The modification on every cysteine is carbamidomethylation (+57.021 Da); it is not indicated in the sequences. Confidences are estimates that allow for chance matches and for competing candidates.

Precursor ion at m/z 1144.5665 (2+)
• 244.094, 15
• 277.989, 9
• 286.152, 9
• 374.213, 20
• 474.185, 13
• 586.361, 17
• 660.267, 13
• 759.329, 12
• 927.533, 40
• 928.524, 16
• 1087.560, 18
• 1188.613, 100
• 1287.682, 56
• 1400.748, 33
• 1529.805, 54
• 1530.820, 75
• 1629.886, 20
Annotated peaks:
m/z 374.213: y4
m/z 586.361: y6 +LV
m/z 927.533: y10
m/z 1087.560: y11 +C
m/z 1188.613: y12 +T
m/z 1287.682: y13 +V
m/z 1400.748: y14 +L
m/z 1529.805: y15 +E
m/z 244.094: b2 +DQ
m/z 474.185: b4 +TE
m/z 660.267: b5 +W
m/z 759.329: b6 +V
m/z 286.152: int(WV)
m/z 1530.820: y15+i
Call: DQTEWVELVTCGANVLVGAAR
Match probability: 99%
Elemental formula: C98H158N28O33S; Monoisotopic mass: 2287.1267 Da; Explained intensity: 91%; Backbone bonds with an ion: 11 of 20; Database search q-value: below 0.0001; Protein: UDP-2,3-diacetamido-2,3-dideoxy-D-glucuronate 2-epimerase (wbpI, G3XD61); Protein positions: 296-316; Stretches of unproven order: D1-Q2, T3-E4, G12-V15, L16-V17, G18-R21

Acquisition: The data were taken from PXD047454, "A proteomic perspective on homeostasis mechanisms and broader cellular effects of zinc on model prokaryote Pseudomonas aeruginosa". The sample was obtained from Pseudomonas aeruginosa PAO1. Cell pellets lysed in HEPES/SDS, benzonase, DTT/iodoacetamide, magnetic bead (SP3-like) clean-up, trypsin digestion; C18 nanoLC 240-min gradient on Q Exactive, DDA top10 and DIA 24 m/z windows. Conditions of this sample: material: cells; medium: M9 minimal medium; time: 16 h (mid-log phase). The protease used was trypsin. The experiment used Q Exactive as its mass spectrometer.